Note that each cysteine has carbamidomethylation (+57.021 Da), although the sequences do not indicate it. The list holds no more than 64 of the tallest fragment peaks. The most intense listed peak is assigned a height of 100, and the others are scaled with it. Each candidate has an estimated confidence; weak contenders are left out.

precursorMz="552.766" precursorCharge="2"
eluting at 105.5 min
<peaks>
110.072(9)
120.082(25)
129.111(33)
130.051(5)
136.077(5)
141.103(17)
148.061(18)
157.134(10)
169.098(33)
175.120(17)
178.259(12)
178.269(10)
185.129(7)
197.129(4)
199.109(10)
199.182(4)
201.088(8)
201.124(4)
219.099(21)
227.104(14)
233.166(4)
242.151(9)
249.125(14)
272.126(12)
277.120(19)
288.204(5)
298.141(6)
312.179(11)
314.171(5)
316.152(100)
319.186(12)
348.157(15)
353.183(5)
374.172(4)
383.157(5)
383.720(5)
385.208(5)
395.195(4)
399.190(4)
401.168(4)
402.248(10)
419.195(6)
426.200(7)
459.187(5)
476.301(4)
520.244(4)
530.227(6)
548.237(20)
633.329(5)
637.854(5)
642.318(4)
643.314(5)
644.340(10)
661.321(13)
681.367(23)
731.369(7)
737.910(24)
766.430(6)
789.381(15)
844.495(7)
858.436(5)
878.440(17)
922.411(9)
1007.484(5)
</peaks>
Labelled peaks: y1 +E = 148.061, y2 +A = 219.099, y3 +P = 316.152, b2 +FE = 277.120, b3 +A = 348.157, b4 +A = 419.195, b5 +E = 548.237, b6 +L = 661.321, b7 +Q = 789.381, y1-H2O = 130.051, y2-H2O = 201.088, y3-H2O = 298.141, y4-H2O = 426.200, b5-H2O = 530.227, b6-H2O = 643.314, a2 = 249.125, a5 = 520.244, a6 = 633.329, internal PA-CO = 141.103, internal PA = 169.098, internal LQ = 242.151, internal EAA = 272.126, internal AEL = 314.171, internal AAEL = 385.208, internal EAAE = 401.168, imm. F = 120.082
Call: FEAAELQPAE
Estimated probability: 0.99
Modified residues: none | Formula: C49H73N11O18 | Calculated monoisotopic mass: 1103.5135 Da | Intensity explained: 54% | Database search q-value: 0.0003 | Organism: Rhizobium etli | Precursor neutral mass: 1103.517 Da | Order not fixed by the main ion series: F1-E2

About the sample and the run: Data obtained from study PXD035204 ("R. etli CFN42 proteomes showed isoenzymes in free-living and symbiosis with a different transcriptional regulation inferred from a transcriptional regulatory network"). Sample origin: Rhizobium etli CFN 42. Recorded for this sample: strain: CFN42; material: bacteroids from root nodules; setting: symbiosis with Phaseolus vulgaris; time: 18 days post-inoculation. Protease: trypsin. Spectra from LTQ, fragmentation method HCD.